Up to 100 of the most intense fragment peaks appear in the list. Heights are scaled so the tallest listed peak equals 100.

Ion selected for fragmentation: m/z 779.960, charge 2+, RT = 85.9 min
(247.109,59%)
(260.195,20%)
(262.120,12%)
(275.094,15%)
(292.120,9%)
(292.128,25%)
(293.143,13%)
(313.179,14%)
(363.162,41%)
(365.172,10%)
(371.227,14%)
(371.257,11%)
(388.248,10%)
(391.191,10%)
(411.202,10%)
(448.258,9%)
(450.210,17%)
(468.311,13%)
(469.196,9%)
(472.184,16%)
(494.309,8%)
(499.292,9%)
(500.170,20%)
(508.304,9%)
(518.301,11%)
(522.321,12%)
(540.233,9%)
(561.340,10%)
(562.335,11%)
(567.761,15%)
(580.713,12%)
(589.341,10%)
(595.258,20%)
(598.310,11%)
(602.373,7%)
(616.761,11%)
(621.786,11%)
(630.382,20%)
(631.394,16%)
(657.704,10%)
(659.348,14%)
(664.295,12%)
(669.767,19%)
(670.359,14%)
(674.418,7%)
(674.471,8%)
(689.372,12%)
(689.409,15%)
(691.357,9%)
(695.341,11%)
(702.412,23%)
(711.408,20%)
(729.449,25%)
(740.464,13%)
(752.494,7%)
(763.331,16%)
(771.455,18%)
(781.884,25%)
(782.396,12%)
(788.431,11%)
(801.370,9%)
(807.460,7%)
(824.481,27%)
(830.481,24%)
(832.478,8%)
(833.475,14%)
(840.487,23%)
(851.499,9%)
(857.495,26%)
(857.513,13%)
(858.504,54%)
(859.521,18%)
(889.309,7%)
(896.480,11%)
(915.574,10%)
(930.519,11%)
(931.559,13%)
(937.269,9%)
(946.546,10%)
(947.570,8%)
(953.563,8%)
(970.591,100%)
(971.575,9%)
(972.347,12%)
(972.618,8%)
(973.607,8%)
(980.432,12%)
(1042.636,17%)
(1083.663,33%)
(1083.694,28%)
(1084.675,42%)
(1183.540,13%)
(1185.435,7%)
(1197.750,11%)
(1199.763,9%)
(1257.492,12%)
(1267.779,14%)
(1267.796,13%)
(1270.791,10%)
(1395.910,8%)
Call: YQALLLQVLEQIK
Reliability: very strong, 99%
Other candidates: nothing close
Formula: C73H123N17O20
Cleavages seen: 10 of 12
From protein: Nesprin-1 (SYNE1, Q8NF91)
Species: Homo sapiens
Observed mass: 1557.905 Da
Fragment annotation: y2 at 260.195 | b2 at 292.128 | b3 at 363.162 | y3-NH3 at 371.227 | y3 at 388.248 | y4-H2O at 499.292 | a5 at 561.340 | b5 at 589.341 | y5 at 630.382 | a6 at 674.418 | b6 at 702.412 | y6 at 729.449 | parent-NH3++ at 771.455 | b7 at 830.481 | y7-NH3 at 840.487 | y7 at 857.513 | y8-NH3 at 953.563 | y8 at 970.591 | b9 at 1042.636 | y9 at 1083.663 | y9 isotope at 1084.675 | y11 at 1267.796

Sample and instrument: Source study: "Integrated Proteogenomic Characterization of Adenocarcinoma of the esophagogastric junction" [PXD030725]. This one is from Homo sapiens. The sample: material: esophagogastric junction tissue. Digest: trypsin. MS instrument: autoflex.